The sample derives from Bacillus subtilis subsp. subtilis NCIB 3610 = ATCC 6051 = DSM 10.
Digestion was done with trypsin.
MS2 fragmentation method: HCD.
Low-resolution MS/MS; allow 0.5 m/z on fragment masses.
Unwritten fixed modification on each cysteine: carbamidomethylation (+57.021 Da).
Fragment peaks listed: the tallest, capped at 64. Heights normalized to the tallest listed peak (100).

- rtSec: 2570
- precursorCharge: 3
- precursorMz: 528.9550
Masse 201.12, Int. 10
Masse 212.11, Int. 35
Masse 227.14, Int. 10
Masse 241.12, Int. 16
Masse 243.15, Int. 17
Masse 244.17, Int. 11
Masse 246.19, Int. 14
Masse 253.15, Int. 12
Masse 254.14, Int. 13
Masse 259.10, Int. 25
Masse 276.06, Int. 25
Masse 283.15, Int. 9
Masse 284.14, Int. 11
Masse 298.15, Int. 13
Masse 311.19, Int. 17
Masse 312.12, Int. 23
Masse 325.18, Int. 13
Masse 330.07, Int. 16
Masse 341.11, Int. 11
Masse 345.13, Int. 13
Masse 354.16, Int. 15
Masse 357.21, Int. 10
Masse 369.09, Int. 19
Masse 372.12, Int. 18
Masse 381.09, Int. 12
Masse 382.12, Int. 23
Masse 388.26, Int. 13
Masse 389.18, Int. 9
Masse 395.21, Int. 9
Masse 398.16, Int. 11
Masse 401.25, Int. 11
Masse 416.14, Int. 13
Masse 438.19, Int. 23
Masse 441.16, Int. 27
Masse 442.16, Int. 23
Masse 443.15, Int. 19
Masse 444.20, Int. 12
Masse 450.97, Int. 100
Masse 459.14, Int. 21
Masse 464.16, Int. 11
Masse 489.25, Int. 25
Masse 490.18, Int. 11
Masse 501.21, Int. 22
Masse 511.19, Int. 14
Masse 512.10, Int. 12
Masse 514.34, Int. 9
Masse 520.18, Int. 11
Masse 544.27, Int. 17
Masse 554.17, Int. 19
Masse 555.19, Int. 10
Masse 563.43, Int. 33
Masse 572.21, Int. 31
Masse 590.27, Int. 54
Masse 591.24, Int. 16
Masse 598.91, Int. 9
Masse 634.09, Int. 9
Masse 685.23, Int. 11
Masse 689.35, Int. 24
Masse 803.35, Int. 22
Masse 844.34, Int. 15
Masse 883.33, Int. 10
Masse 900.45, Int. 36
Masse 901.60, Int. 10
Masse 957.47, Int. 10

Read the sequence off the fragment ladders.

Charge 3+ and m/z 528.9550 put the neutral mass of the precursor at 1583.843 Da.

y-ion series, C-terminus onward, starting at 19.018 (water plus a proton):
y2 246.19: +227.17 = a gap that fits A + R, or K/Q + V, or L/I + N (order open)
y4 388.26: +142.07 = a gap consistent with A + A
y5 489.25: +100.99 = T
y6 590.27: +101.02 = T
y7 689.35: +99.08 = V
y8 803.35: +114.00 = N
y9 900.45: +97.10 = P
Difference between MH+ and the last y ion: 684.40 = a gap, not read here

Stepping through the b ions from the N-terminus, beginning from a proton (1.007):
b2 201.12: +200.11 = a gap that fits A + E, or L/I + S, or T + V (order open)
b3 330.07: +128.95 = E
b4 459.14: +129.07 = E
b5 572.21: +113.07 = L/I
b6 685.23: +113.02 = L/I

So far the sequence reads [gap 200.11]EELLPNVTT[gap 142.07][gap 227.17], with masses in place of the unread parts. Any L could be I.

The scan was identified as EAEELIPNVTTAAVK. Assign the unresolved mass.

- EA: calculated 200.080, observed 200.11
- AA: calculated 142.074, observed 142.07
- VK: calculated 227.163, observed 227.17
Peptide mass: 1583.841 Da (calculated).

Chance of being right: 99%
Explained peaks: b2 201.12, y2 246.19, b3 330.07, y7^2 345.13, y4 388.26, y9^2 450.97, b4 459.14, y5 489.25, y5 M+1 490.18, b5-H2O 554.17, b5 572.21, y6 590.27, y6 M+1 591.24, b6 685.23, y7 689.35, y8 803.35, y9 900.45, y9 M+1 901.60